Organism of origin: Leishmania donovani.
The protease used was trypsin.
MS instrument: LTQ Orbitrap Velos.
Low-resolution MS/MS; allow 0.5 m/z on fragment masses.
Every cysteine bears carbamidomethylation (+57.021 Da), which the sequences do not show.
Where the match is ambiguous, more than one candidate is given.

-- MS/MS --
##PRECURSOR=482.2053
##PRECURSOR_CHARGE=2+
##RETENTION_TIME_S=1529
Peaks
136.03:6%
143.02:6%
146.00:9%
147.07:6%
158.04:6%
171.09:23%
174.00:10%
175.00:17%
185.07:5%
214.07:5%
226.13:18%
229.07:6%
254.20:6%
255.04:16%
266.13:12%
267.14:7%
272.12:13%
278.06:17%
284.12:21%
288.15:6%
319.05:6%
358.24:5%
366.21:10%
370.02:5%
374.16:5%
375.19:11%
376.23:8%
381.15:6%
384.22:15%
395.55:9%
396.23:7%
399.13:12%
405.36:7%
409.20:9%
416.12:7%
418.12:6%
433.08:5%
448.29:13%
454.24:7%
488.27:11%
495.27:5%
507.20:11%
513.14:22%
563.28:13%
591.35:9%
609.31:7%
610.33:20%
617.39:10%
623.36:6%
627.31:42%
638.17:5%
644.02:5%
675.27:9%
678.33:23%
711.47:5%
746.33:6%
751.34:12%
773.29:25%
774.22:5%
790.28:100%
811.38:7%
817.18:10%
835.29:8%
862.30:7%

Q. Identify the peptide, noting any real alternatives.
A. [+42.0106]-MYNNDHK (confidence 99%)

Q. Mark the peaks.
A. imm Y = 136.03, a1 = 146.00, y1 = 147.07, b1 = 174.00, y2-H2O = 266.13, y2 = 284.12, b2-H2O = 319.05, y3-H2O = 381.15, y6^2 = 395.55, y3 = 399.13, b6^2 = 409.20, b3-H2O = 433.08, y4-H2O = 495.27, y4 = 513.14, y5-H2O = 609.31, y5 = 627.31, y6-NH3 = 773.29, y6-NH3 iso1 = 774.22, y6 = 790.28, b6 = 817.18

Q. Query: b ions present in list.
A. b1 and b6.

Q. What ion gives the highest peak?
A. m/z 790.28 is labelled y6, which refers to the last 6 residues (YNNDHK), charge 1+.